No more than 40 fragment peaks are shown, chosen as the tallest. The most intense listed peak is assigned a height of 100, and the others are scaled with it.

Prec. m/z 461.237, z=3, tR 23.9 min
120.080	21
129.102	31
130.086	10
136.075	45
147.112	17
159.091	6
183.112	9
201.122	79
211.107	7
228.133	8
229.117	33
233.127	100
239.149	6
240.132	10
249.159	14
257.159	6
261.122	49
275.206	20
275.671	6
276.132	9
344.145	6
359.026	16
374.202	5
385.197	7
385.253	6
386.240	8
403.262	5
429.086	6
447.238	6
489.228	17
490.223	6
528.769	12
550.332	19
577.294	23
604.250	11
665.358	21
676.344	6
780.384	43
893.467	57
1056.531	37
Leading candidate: VQ[Deamidated]PYLDDFQKK (98%)
PTMs: deamidation on Q2 | Monoisotopic mass: 1380.6925 Da | Cleavages seen: 9 of 10 | Species: Homo sapiens | Order not fixed by the main ion series: V1-Q2
Interpreted peaks: 147.112 y1 +K | 275.206 y2 +K | 403.262 y3 +Q | 550.332 y4 +F | 275.671 y4^2 | 665.358 y5 +D | 780.384 y6 +D | 893.467 y7 +L | 447.238 y7^2 | 1056.531 y8 +Y | 528.769 y8^2 | 577.294 y9^2 +P | 385.197 y9^3 | 229.117 b2 +VQ[Deamidated] | 489.228 b4 +PY | 129.102 y1-18 | 130.086 y1-17 | 385.253 y3-18 | 386.240 y3-17 | 211.107 b2-18 | 201.122 a2 | 233.127 int. PY-28 | 257.159 int. QK | 261.122 int. PY | 276.132 int. FQ | 344.145 int. LDD | 120.080 imm F | 136.075 imm Y

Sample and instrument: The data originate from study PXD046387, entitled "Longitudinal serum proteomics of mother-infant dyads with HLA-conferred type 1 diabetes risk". The sample comes from Homo sapiens. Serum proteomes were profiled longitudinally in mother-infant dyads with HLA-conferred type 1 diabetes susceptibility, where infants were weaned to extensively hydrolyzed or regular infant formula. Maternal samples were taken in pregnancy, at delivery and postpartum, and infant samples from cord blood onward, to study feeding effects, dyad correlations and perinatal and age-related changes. The sample: material: serum; clinical group: HLA-conferred type 1 diabetes risk; time: time of delivery. Protease used: trypsin. Fragmentation was carried out by HCD, with Q Exactive HF as the instrument.